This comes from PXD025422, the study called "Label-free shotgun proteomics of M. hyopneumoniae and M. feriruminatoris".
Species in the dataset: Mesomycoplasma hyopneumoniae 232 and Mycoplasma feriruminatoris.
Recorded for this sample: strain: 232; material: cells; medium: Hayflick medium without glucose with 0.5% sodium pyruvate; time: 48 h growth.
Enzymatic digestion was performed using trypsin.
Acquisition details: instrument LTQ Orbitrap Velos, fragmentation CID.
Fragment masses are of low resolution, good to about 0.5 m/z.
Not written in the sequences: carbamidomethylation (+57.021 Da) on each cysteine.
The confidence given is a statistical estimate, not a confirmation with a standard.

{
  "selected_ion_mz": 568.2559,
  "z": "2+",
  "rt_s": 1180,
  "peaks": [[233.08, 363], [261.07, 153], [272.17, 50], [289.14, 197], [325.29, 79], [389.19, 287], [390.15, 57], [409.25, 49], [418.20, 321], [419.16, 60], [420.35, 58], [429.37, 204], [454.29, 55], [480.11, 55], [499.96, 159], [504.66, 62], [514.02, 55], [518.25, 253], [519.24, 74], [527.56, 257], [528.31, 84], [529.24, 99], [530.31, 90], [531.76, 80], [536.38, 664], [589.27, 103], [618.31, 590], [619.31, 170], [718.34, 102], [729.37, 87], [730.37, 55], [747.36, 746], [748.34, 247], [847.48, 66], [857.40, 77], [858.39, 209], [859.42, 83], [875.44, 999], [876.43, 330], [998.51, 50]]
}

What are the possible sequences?
M[+15.9949]IQEAEENR
Assignment confidence: confident

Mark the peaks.
289.14 is y(2) +NR | 418.20 is y(3) +E | 618.31 is y(5) +AE | 747.36 is y(6) +E | 875.44 is y(7) +Q | 261.07 is b(2) +M[+15.9949]I | 389.19 is b(3) +Q | 518.25 is b(4) +E | 589.27 is b(5) +A | 718.34 is b(6) +E | 847.48 is b(7) +E | 272.17 is y(2)-17 | 529.24 is y(4)-18 | 729.37 is y(6)-18 | 857.40 is y(7)-18 | 858.39 is y(7)-17 | 429.37 is y(7)-18(2+) | 233.08 is a(2) | 390.15 is b(3) iso1 | 419.16 is y(3) iso1 | 519.24 is b(4) iso1 | 619.31 is y(5) iso1 | 748.34 is y(6) iso1 | 859.42 is y(7)-17 iso1 | 876.43 is y(7) iso1

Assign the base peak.
m/z 875.44 is identified as y(7), representing the last 7 residues (QEAEENR), charge 1+.

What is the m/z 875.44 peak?
m/z: 875.44 | Ion: y(7) | Description: the last 7 residues (QEAEENR), charge 1+

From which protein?
Chaperone protein DnaK (dnaK, Q49539, Mesomycoplasma hyopneumoniae), residues 487 to 495.

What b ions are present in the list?
b2, b3, b4, b5, b6 and b7.